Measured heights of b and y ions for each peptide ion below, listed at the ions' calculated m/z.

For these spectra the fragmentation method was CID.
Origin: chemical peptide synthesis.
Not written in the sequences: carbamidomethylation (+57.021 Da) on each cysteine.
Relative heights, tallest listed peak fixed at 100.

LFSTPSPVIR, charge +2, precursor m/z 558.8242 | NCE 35
m/z 261.16 (28) = b2
m/z 334.71 (6) = y6++
m/z 348.19 (6) = b3
m/z 385.23 (2) = y7++
m/z 387.27 (1) = y3
m/z 428.75 (2) = y8++
m/z 449.24 (14) = b4
m/z 484.32 (5) = y4
m/z 502.28 (2) = y9++
m/z 571.36 (3) = y5
m/z 668.41 (100) = y6
m/z 769.46 (13) = y7
m/z 856.49 (82) = y8
m/z 942.53 (1) = b9
m/z 1003.56 (1) = y9

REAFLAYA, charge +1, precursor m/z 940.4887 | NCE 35
m/z 286.15 (7) = b2
m/z 357.19 (8) = b3
m/z 437.24 (3) = y4
m/z 504.26 (14) = b4
m/z 584.31 (3) = y5
m/z 617.34 (18) = b5
m/z 655.34 (4) = y6
m/z 688.38 (47) = b6
m/z 851.44 (100) = b7

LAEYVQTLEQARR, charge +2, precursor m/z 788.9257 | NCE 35
m/z 314.17 (11) = b3
m/z 331.22 (2) = y2
m/z 386.72 (2) = y6++
m/z 402.26 (3) = y3
m/z 437.25 (3) = y7++
m/z 477.23 (9) = b4
m/z 501.28 (5) = y8++
m/z 530.32 (26) = y4
m/z 550.81 (9) = y9++
m/z 576.30 (6) = b5
m/z 632.34 (100) = y10++
m/z 659.36 (8) = y5
m/z 696.87 (16) = y11++
m/z 701.87 (2) = b12++
m/z 704.36 (4) = b6
m/z 732.38 (12) = y12++
m/z 772.44 (11) = y6
m/z 805.41 (1) = b7
m/z 873.49 (7) = y7
m/z 918.49 (4) = b8
m/z 1001.55 (8) = y8
m/z 1047.54 (4) = b9
m/z 1100.62 (2) = y9
m/z 1246.63 (10) = b11
m/z 1402.73 (25) = b12

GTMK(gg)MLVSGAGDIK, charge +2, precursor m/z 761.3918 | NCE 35
m/z 260.20 (16) = y2
m/z 375.22 (4) = y3
m/z 432.25 (12) = y4
m/z 503.28 (7) = y5
m/z 532.25 (13) = b4
m/z 560.30 (35) = y6
m/z 616.84 (24) = y11++
m/z 631.80 (2) = b12++
m/z 647.34 (100) = y7
m/z 663.30 (16) = b5
m/z 682.36 (32) = y12++
m/z 688.34 (2) = b13++
m/z 732.88 (7) = y13++
m/z 746.40 (42) = y8
m/z 776.38 (15) = b6
m/z 859.49 (44) = y9
m/z 875.45 (53) = b7
m/z 962.48 (19) = b8
m/z 990.53 (58) = y10
m/z 1019.50 (4) = b9
m/z 1090.54 (12) = b10
m/z 1147.56 (4) = b11
m/z 1232.67 (6) = y11
m/z 1262.59 (20) = b12
m/z 1375.67 (10) = b13

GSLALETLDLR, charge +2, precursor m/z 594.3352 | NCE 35
m/z 175.12 (5) = y1
m/z 258.14 (8) = b3
m/z 288.20 (32) = y2
m/z 329.18 (24) = b4
m/z 403.23 (57) = y3
m/z 430.25 (3) = y7++
m/z 442.27 (41) = b5
m/z 465.77 (3) = y8++
m/z 516.31 (38) = y4
m/z 522.31 (32) = y9++
m/z 565.82 (11) = y10++
m/z 571.31 (32) = b6
m/z 617.36 (57) = y5
m/z 672.36 (19) = b7
m/z 746.40 (100) = y6
m/z 785.44 (32) = b8
m/z 859.49 (68) = y7
m/z 900.47 (19) = b9
m/z 930.53 (24) = y8
m/z 1013.55 (11) = b10

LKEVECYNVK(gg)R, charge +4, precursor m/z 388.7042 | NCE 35
m/z 175.12 (6) = y1
m/z 209.13 (2) = y2++
m/z 210.79 (1) = y4+++
m/z 242.19 (4) = b2
m/z 258.67 (5) = y3++
m/z 265.15 (1) = y5+++
m/z 300.17 (12) = b5++
m/z 315.69 (5) = y4++
m/z 318.49 (5) = y6+++
m/z 361.51 (2) = y7+++
m/z 371.23 (8) = b3
m/z 380.19 (16) = b6++
m/z 397.22 (10) = y5++
m/z 417.26 (22) = y2
m/z 459.90 (3) = b10+++
m/z 461.72 (5) = b7++
m/z 470.30 (4) = b4
m/z 477.23 (34) = y6++
m/z 480.24 (100) = y10+++
m/z 516.33 (6) = y3
m/z 518.74 (11) = b8++
m/z 541.76 (2) = y7++
m/z 568.28 (1) = b9++
m/z 599.34 (4) = b5
m/z 630.37 (3) = y4
m/z 759.37 (1) = b6

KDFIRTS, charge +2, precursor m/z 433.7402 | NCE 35
m/z 244.13 (5) = b2
m/z 363.20 (8) = y3
m/z 381.22 (6) = b6++
m/z 391.20 (2) = b3
m/z 476.28 (13) = y4
m/z 504.28 (1) = b4
m/z 623.35 (49) = y5
m/z 660.38 (2) = b5
m/z 738.38 (100) = y6

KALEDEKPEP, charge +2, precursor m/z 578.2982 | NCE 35
m/z 200.14 (4) = b2
m/z 245.11 (6) = y2
m/z 300.16 (1) = y5++
m/z 313.22 (7) = b3
m/z 342.17 (26) = y3
m/z 343.67 (3) = b6++
m/z 407.72 (3) = b7++
m/z 422.19 (2) = y7++
m/z 442.27 (13) = b4
m/z 456.25 (11) = b8++
m/z 470.26 (12) = y4
m/z 478.73 (3) = y8++
m/z 514.25 (22) = y9++
m/z 520.77 (100) = b9++
m/z 557.29 (62) = b5
m/z 599.30 (32) = y5
m/z 686.34 (24) = b6
m/z 714.33 (17) = y6
m/z 814.43 (57) = b7
m/z 843.37 (11) = y7
m/z 911.48 (7) = b8
m/z 956.46 (22) = y8
m/z 1027.49 (33) = y9
m/z 1040.53 (32) = b9

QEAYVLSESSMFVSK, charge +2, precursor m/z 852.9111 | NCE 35
m/z 329.15 (11) = b3
m/z 333.21 (4) = y3
m/z 480.28 (17) = y4
m/z 492.21 (13) = b4
m/z 557.78 (4) = y10++
m/z 591.28 (17) = b5
m/z 611.32 (9) = y5
m/z 688.84 (6) = y12++
m/z 698.35 (17) = y6
m/z 704.36 (19) = b6
m/z 724.36 (9) = y13++
m/z 785.39 (32) = y7
m/z 788.88 (23) = y14++
m/z 791.39 (11) = b7
m/z 914.43 (21) = y8
m/z 920.44 (6) = b8
m/z 1001.46 (100) = y9
m/z 1007.47 (6) = b9
m/z 1094.50 (4) = b10
m/z 1114.54 (77) = y10
m/z 1213.61 (45) = y11
m/z 1225.54 (4) = b11
m/z 1372.61 (9) = b12
m/z 1376.68 (13) = y12
m/z 1447.71 (15) = y13
m/z 1471.68 (9) = b13
m/z 1558.71 (4) = b14

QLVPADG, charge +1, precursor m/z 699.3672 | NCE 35
m/z 242.15 (3) = b2
m/z 341.22 (13) = b3
m/z 359.16 (100) = y4
m/z 458.22 (8) = y5
m/z 509.31 (3) = b5
m/z 571.31 (1) = y6
m/z 624.34 (7) = b6

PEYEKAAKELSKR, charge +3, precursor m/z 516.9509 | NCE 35
m/z 175.12 (20) = y1
m/z 227.10 (20) = b2
m/z 303.21 (2) = y2
m/z 316.69 (13) = y5++
m/z 359.67 (4) = b6++
m/z 380.74 (4) = y6++
m/z 390.17 (15) = b3
m/z 395.19 (2) = b7++
m/z 416.26 (11) = y7++
m/z 451.77 (13) = y8++
m/z 459.24 (13) = b8++
m/z 503.33 (26) = y4
m/z 580.34 (22) = y10++
m/z 632.37 (37) = y5
m/z 647.30 (7) = b5
m/z 661.88 (100) = y11++
m/z 687.87 (33) = b12++
m/z 718.34 (11) = b6
m/z 726.40 (72) = y12++
m/z 760.47 (9) = y6
m/z 789.38 (7) = b7
m/z 831.50 (11) = y7
m/z 902.54 (9) = y8

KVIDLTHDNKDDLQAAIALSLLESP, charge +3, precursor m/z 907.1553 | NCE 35
m/z 456.28 (3) = b4
m/z 569.37 (1) = b5
m/z 582.82 (1) = b10++
m/z 640.34 (3) = b11++
m/z 645.35 (4) = y6
m/z 670.41 (1) = b6
m/z 697.85 (4) = b12++
m/z 754.39 (5) = b13++
m/z 758.43 (4) = y7
m/z 807.47 (5) = b7
m/z 818.42 (16) = b14++
m/z 829.47 (11) = y8
m/z 842.46 (5) = y16++
m/z 853.94 (31) = b15++
m/z 889.46 (31) = b16++
m/z 922.50 (4) = b8
m/z 942.55 (3) = y9
m/z 946.00 (69) = b17++
m/z 981.52 (24) = b18++
m/z 1013.59 (1) = y10
m/z 1025.53 (3) = y19++
m/z 1036.54 (1) = b9
m/z 1038.06 (47) = b19++
m/z 1076.05 (1) = y20++
m/z 1081.58 (20) = b20++
m/z 1084.62 (3) = y11
m/z 1132.59 (4) = y21++
m/z 1138.12 (44) = b21++
m/z 1194.66 (59) = b22++
m/z 1246.65 (6) = y23++
m/z 1259.18 (100) = b23++
m/z 1296.18 (3) = y24++
m/z 1302.70 (65) = b24++